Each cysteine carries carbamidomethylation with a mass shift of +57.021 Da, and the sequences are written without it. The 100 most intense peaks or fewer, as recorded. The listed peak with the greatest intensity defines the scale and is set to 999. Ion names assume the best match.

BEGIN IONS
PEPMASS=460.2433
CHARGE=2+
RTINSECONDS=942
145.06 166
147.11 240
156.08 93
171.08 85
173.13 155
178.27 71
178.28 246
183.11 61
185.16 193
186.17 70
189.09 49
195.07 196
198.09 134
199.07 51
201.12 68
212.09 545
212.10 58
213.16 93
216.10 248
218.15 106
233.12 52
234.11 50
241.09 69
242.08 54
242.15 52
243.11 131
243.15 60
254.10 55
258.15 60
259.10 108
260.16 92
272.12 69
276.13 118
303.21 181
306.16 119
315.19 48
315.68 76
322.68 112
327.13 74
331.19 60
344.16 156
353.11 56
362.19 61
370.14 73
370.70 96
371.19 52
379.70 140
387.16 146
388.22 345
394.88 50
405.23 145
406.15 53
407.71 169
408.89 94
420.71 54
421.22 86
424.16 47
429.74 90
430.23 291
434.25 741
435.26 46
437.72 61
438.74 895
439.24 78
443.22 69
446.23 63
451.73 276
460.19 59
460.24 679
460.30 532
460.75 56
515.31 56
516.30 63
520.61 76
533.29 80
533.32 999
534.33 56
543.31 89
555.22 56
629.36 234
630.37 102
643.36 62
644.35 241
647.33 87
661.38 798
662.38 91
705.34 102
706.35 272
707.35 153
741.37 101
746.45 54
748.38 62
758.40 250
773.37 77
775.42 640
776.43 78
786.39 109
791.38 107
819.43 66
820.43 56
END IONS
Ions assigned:
147.11  y_1+ +K
303.21  y_2+ +R
434.25  y_3+ +M
533.32  y_4+ +V
661.38  y_5+ +Q
331.19  y_5++
775.42  y_6+ +N
388.22  y_6++
145.06  b_1+ +[Carbamyl]-T
259.10  b_2+ +N
387.16  b_3+ +Q
773.37  b_6+ +VMR
515.31  y_4-H2O+
516.30  y_4-NH3+
644.35  y_5-NH3+
322.68  y_5-NH3++
758.40  y_6-NH3+
379.70  y_6-NH3++
241.09  b_2-H2O+
242.08  b_2-NH3+
370.14  b_3-NH3+
451.73  parent-NH3++
460.24  parent++
243.11  internal NQ
435.26  y_3+ 13C
460.75  parent++ 13C
534.33  y_4+ 13C
662.38  y_5+ 13C
776.43  y_6+ 13C
Top hit: [Carbamyl]-TNQVMRK, 80%; alternatively anything else, 20%
Precursor neutral mass: 918.472 Da

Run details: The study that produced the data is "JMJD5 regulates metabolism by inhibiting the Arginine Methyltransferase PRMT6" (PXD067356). Species listed for the study: Homo sapiens and Mus musculus. The study asks how the dioxygenase JMJD5 acts on its targets and identifies arginine hydroxylation of ISY1, which then inhibits PRMT6. These runs analyse ISY1 in the presence of wild-type or catalytically dead JMJD5, in triplicate, presumably to detect the JMJD5-dependent hydroxylation. The sample: genotype: JMJD5 catalytically dead mutant. Peptides were produced with trypsin as the protease. These are HCD spectra acquired on Orbitrap Fusion Lumos.